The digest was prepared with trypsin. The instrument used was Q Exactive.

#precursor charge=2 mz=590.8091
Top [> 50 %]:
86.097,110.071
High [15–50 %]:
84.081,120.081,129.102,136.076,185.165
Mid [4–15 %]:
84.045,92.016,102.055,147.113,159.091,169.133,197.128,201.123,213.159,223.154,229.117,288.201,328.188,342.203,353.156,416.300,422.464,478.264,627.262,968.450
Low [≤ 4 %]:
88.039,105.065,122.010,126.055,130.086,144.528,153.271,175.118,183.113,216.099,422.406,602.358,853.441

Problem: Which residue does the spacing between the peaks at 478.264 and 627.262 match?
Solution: With a residue mass of 148.997, cysteine (C) with methylthio (MMTS) blocking matches the gap of 148.998.

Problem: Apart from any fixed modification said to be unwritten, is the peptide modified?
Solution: Yes. Modification list: methylthio (MMTS) blocking on C6.

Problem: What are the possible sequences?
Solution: VIDLIC[Methylthio]PFSK
Certainty: 99%

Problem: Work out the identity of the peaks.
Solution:
y1: 147.113
y4: 478.264
y5: 627.262
y8: 968.450
b2: 213.159
b3: 328.188
y1-18: 129.102
y1-17: 130.086
a2: 185.165
int(ID-28): 201.123
int(ID): 229.117
int(IDL): 342.203
imm. K-17: 84.081
imm. L/I: 86.097
imm. D: 88.039
imm. F: 120.081

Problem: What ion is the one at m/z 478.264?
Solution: The ion y4 gives the peak at m/z 478.264; it corresponds to the last 4 residues (PFSK), charge 1+.

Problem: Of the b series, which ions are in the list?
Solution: b2 and b3.

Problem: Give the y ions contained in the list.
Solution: y1, y4, y5 and y8.

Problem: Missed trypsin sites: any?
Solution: There are none.